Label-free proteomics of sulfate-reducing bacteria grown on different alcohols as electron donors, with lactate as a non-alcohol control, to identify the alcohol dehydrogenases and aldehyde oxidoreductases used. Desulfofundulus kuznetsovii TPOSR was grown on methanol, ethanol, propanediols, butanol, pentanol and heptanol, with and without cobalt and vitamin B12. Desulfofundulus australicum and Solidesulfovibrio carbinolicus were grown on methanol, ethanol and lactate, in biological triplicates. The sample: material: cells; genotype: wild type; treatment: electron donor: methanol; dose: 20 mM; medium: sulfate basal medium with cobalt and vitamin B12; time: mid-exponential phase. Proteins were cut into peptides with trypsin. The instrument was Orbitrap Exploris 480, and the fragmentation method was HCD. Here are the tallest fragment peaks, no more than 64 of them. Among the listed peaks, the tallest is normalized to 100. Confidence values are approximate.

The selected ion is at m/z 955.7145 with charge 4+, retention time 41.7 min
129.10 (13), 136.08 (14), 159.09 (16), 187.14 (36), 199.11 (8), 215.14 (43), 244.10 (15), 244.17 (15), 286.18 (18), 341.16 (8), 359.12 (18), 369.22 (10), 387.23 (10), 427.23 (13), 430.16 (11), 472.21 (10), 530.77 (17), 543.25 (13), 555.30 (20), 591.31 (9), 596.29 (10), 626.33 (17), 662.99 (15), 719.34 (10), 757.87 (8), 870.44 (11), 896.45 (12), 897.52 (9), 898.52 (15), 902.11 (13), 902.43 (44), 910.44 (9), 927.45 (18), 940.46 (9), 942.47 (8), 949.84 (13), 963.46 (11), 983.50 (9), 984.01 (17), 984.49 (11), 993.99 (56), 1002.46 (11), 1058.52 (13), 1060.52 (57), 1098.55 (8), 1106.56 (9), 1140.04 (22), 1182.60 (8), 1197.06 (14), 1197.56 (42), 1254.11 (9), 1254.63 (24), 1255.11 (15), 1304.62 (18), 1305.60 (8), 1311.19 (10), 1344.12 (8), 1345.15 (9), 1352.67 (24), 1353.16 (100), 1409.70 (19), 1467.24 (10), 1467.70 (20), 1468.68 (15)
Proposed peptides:
#1 TLATWADGADLPTLN(deam)YEPATHIFEMPPGDRGYGGGK	moderate
#2 TLATWADGADLPTLNYEPATHIFEMPPGDRGYGGGK via the M+1 peak	very low
Protein match: succinate dehydrogenase (C3Y92_04765, A0A4P6HHJ3) | Observed mass: 3818.829 Da
Marked peaks for the first candidate: y25^2+ = 1353.16, y11 = 1060.52, y19^2+ = 993.99, y25^3+ = 902.43, b2 = 215.14, y22^2+ = 1197.56, a2 = 187.14, y21^2+ = 1140.04, b5-H2O = 555.30, y14 = 1467.70, y26^2+ = 1409.70, int(DGAD) = 359.12, y24^2+ = 1304.62, b3 = 286.18, y11^2+ = 530.77, b6-H2O = 626.33, imm W = 159.09, y19^3+ = 662.99, b27-H2O^2+ = 1468.68, int(ADG) = 244.10, imm Y = 136.08, y20^2+ = 1058.52, y1-H2O = 129.10, int(DLPT) = 427.23, b10 = 1002.46, y10 = 963.46, y12^2+ = 596.29, b4-H2O = 369.22, b4 = 387.23, y23^2+ = 1254.11, y25-H2O^2+ = 1344.12, int(PT) = 199.11